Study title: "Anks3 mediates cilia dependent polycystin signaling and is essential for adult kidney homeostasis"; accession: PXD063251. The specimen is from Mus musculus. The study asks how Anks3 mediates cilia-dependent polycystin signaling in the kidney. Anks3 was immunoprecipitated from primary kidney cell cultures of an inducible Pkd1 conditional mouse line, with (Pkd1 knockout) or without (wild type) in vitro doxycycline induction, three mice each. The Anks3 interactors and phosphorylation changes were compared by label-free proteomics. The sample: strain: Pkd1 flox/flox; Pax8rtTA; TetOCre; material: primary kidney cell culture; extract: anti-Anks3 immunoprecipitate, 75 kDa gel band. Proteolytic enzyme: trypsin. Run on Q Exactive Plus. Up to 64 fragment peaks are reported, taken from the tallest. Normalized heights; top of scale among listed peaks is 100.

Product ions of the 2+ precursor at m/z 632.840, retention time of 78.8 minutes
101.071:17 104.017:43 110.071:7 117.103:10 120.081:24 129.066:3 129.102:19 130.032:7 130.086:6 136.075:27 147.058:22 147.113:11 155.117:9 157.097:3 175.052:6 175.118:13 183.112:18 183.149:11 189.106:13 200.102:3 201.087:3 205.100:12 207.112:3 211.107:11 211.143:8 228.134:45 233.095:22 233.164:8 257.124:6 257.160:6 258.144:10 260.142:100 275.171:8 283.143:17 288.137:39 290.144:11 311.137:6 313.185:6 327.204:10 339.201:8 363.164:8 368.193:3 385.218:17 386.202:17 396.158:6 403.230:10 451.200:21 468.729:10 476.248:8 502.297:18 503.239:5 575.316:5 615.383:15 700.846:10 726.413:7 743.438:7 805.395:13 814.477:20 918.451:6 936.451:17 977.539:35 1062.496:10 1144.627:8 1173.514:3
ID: C[Propionamide]LYAQLVQQK - 75%
Identified fragments: 101.071 is immonium Q, 129.102 is y(1)-H2O, 130.086 is y(1)-NH3, 136.075 is immonium Y, 147.058 is a(1), 147.113 is y(1), 200.102 is int AQ, 228.134 is int VQ, 257.124 is int QQ, 257.160 is y(2)-H2O, 258.144 is y(2)-NH3, 260.142 is a(2), 275.171 is y(2), 288.137 is b(2), 313.185 is int AQL, 363.164 is int YAQ, 385.218 is y(3)-H2O, 386.202 is y(3)-NH3, 403.230 is y(3), 451.200 is b(3), 476.248 is int LYAQ, 502.297 is y(4), 615.383 is y(5), 726.413 is y(6)-NH3, 743.438 is y(6), 814.477 is y(7), 977.539 is y(8)